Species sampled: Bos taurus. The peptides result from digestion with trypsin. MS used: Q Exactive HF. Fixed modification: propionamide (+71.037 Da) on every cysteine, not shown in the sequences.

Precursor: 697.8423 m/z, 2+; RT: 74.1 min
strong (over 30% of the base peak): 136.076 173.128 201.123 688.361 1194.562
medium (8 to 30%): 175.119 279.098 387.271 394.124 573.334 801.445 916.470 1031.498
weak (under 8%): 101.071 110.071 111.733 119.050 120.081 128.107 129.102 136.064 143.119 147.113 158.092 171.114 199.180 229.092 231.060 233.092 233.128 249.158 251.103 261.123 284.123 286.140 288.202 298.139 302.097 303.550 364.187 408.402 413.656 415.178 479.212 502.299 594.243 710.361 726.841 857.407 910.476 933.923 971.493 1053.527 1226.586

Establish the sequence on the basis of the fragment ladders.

The precursor has m/z 697.8423 and charge 2+, which gives a neutral mass of 1393.670 Da.

y ladder from the C-terminus, baseline water + proton = 19.018:
y1 175.119: +156.101 = R
y2 288.202: +113.083 = L/I
y3 387.271: +99.069 = V
y4 502.299: +115.028 = D
y5 573.334: +71.035 = A
y6 688.361: +115.027 = D
y7 801.445: +113.084 = L/I
y8 916.470: +115.025 = D
y9 1031.498: +115.028 = D
y10 1194.562: +163.064 = Y
Subtracting the last y ion from MH+: 200.12 = a gap that fits L/I + S, or T + V (order open)

Reading the b ions from the N-terminus, with a proton (1.007) as the start:
b2 201.123: +200.116 = a gap that fits L/I + S, or T + V (order open)
b3 364.187: +163.064 = Y
b4 479.212: +115.025 = D
b5 594.243: +115.031 = D

Result: [gap 200.116]YDDLDADVLR, incomplete where a mass is shown. L stands for leucine or isoleucine, which have the same mass.

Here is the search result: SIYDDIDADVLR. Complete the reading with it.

- SI: calculated 200.116, observed 200.116
Total: 1393.673 Da calculated, 1393.670 Da from the precursor.

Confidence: near certain, 99%
Peak annotations:
m/z 136.076: immonium Y
m/z 158.092: y1-NH3
m/z 173.128: a2
m/z 175.119: y1
m/z 201.123: b2
m/z 231.060: internal DD
m/z 251.103: internal YD-CO
m/z 279.098: internal YD
m/z 286.140: internal ADV
m/z 288.202: y2
m/z 302.097: internal DAD
m/z 364.187: b3
m/z 387.271: y3
m/z 394.124: internal YDD
m/z 415.178: internal DIDA
m/z 479.212: b4
m/z 502.299: y4
m/z 573.334: y5
m/z 594.243: b5
m/z 688.361: y6
m/z 801.445: y7
m/z 916.470: y8
m/z 1031.498: y9
m/z 1194.562: y10